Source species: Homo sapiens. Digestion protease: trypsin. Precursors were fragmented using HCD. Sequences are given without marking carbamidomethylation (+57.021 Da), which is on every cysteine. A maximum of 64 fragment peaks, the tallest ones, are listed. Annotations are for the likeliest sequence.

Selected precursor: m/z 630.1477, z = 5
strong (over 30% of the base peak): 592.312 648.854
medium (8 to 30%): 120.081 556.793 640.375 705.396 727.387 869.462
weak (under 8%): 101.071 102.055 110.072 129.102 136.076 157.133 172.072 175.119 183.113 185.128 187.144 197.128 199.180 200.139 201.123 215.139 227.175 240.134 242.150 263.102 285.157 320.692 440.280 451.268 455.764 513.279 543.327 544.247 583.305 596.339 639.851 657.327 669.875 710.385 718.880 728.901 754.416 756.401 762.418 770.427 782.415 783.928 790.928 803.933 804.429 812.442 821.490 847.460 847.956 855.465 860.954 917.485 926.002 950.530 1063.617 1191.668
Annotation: 175.119 is y1 +R, 543.327 is y5, 640.375 is y6 +P, 320.692 is y6++, 754.416 is y7 +N, 455.764 is y8++ +R, 513.279 is y9++ +D, 556.793 is y10++ +S, 592.312 is y11++ +A, 648.854 is y12++ +L, 705.396 is y13++ +L, 762.418 is y14++ +N, 790.928 is y15++ +G, 215.139 is b2 +IT, 451.268 is b4 +VH, 821.490 is b7 +KEL, 950.530 is b8 +E, 1063.617 is b9 +L, 1191.668 is b10 +Q, 596.339 is b10++, 669.875 is b11++ +F, 727.387 is b12++ +D, 783.928 is b13++ +L, 812.442 is b14++ +G, 869.462 is b15++ +N, 926.002 is b16++ +L, 583.305 is y11-H2O++, 639.851 is y12-H2O++, 782.415 is y15-NH3++, 197.128 is b2-H2O, 718.880 is b12-NH3++, 803.933 is b14-NH3++, 860.954 is b15-NH3++, 917.485 is b16-NH3++, 187.144 is a2, 157.133 is internal LA-CO, 172.072 is internal GN, 183.113 is internal TV-H2O, 185.128 is internal LA, 199.180 is internal LL-CO, 201.123 is internal TV, 227.175 is internal LL, 242.150 is internal LQ, 263.102 is internal FD, 285.157 is internal LGN, 101.071 is imm Q, 102.055 is imm E, 110.072 is imm H, 120.081 is imm F, 804.429 is b14-NH3++ M+1
Ranked matches:
1) ITVHKELELQFDLGNLLASDRNPPTGLR | 0.99
Formula: C139H228N40O43 | Mass error: +4.4 ppm | Species: Homo sapiens | Stretches of unproven order: I1-T2, V3-H4, K5-L7, P24-L27